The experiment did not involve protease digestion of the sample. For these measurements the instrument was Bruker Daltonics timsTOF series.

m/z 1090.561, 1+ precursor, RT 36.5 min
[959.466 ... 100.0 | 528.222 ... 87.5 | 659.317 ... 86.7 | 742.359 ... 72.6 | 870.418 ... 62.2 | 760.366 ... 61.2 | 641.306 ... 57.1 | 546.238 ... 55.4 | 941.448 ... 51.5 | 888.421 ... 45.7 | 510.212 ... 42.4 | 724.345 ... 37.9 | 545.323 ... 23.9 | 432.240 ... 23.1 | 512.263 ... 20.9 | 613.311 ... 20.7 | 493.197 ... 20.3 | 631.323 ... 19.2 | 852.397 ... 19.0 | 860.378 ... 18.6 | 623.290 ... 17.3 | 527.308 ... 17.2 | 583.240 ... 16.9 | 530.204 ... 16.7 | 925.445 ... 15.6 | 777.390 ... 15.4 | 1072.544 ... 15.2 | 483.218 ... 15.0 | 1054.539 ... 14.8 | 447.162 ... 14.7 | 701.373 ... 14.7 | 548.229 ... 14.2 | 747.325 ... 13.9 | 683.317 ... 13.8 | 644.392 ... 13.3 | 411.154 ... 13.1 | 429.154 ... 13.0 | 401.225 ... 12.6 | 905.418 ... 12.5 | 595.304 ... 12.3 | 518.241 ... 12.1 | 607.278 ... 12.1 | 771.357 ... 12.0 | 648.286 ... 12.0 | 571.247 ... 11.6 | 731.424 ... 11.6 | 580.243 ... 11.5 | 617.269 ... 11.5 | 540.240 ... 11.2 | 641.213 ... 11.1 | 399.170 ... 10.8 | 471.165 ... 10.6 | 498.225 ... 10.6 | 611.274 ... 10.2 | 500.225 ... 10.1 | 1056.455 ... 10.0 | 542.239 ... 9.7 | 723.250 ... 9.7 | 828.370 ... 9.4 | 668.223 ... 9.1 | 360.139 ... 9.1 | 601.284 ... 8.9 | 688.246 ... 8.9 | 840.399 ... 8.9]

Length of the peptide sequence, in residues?
Residues: 10.

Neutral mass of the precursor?
It comes to 1089.554 Da, via (m/z − 1.00728) × 1.

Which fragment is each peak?
959.466: b9 | 528.222: b5-H2O | 659.317: b6 | 742.359: b7-H2O | 870.418: b8-H2O | 760.366: b7 | 641.306: b6-H2O | 546.238: b5 | 941.448: b9-H2O | 888.421: b8 | 545.323: y5 | 432.240: y4 | 631.323: a6 | 527.308: y5-H2O | 1072.544: parent-H2O | 447.162: b4 | 644.392: y6 | 518.241: a5 | 731.424: y7 | 360.139: b3

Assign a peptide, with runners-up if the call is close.
EETSVLTQAL, 0.99